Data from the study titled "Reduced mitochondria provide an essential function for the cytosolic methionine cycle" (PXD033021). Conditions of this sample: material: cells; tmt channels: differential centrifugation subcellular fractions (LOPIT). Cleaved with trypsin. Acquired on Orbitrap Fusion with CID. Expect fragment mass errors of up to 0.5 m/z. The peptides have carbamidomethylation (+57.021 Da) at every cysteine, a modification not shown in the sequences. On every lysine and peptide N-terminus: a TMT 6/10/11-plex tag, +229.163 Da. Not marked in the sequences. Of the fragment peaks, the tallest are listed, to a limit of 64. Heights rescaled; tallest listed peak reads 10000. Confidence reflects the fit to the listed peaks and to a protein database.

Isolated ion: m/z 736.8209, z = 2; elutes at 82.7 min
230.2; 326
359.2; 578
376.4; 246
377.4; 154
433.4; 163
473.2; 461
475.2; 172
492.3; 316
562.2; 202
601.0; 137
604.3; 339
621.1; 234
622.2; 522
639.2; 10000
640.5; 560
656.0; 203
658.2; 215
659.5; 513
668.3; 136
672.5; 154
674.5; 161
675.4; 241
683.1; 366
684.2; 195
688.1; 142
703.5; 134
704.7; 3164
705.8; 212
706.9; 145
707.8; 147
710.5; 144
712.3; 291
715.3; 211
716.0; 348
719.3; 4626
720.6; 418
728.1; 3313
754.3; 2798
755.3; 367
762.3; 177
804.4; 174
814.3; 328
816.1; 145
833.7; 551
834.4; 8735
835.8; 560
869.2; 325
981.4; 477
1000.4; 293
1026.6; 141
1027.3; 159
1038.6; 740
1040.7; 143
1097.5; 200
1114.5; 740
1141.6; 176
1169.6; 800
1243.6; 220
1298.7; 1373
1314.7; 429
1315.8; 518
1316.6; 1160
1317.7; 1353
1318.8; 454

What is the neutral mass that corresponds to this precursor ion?
The m/z less the proton mass (1.00728), all multiplied by 2, is 1471.627 Da.

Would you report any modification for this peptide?
No modification to report.

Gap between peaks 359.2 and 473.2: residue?
A gap of 114.0 fits asparagine (N), residue mass 114.0.

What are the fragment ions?
y4 at 492.3, y5 +F at 639.2, y6 +D at 754.3, y8 +MD at 1000.4, y9 +N at 1114.5, b1 +E at 359.2, b2 +N at 473.2, b3 +M at 604.3, b4 +D at 719.3, b5 +D at 834.4, b6 +F at 981.4, b8 +GM at 1169.6, b9 +E at 1298.7, y5-NH3 at 622.2, parent-H2O++ at 728.1, y6 iso1 at 755.3

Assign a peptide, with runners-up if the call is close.
ENMDDFGMER
How sure: very high, 99%
Competing matches: none

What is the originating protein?
Uncharacterized protein (PAPYR_4159, A0ABQ8UP12), residues 24 to 33.

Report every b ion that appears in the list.
b1, b2, b3, b4, b5, b6, b8 and b9.

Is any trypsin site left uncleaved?
No site was missed.